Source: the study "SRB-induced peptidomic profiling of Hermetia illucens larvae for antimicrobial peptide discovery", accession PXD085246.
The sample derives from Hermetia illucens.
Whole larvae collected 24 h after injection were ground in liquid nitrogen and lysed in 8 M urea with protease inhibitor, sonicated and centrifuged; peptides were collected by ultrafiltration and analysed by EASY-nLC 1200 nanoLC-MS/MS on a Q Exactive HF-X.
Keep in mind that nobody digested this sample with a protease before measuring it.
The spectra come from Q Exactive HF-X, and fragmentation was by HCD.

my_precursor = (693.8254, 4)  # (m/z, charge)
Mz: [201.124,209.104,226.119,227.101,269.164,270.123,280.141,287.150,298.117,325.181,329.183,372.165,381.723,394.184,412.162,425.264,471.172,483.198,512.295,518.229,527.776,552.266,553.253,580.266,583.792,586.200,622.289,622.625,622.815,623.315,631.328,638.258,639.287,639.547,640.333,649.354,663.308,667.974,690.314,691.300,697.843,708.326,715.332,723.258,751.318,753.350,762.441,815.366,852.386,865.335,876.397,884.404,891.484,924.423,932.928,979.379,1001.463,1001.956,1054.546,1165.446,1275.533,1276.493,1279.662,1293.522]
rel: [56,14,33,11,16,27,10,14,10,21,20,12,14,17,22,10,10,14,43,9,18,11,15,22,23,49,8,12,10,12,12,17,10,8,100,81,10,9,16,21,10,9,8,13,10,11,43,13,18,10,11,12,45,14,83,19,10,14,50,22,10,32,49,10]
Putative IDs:
1. SLQWNAAHPEEDDPQYEIHSRHL, 99%
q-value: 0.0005; Protein match: Pupal cuticle protein Edg-78E (HERILL_LOCUS13167, A0A7R8V2Y6); Protein's organism: Hermetia illucens; Neutral mass: 2771.272 Da
Ions assigned:
y2: 269.164
y3: 425.264
y4: 512.295
y5: 649.354
y5++: 325.181
y6: 762.441
y6++: 381.723
y7: 891.484
y8: 1054.546
y8++: 527.776
y10: 1279.662
y10++: 640.333
y11++: 697.843
y14++: 884.404
y15++: 932.928
y15+++: 622.289
y16++: 1001.463
y16+++: 667.974
y18+++: 715.332
y19+++: 753.350
y20+++: 815.366
b2: 201.124
b3: 329.183
y10-H2O++: 631.328
y15-NH3++: 924.423
int(AH): 209.104
int(PQ): 226.119
int(PE): 227.101
int(AAH): 280.141
int(WNA): 372.165
int(NAAH): 394.184
int(PEED): 471.172
int(PQYE): 518.229
int(PEEDD): 586.200
y15+++ M+1: 622.625
y16++ M+1: 1001.956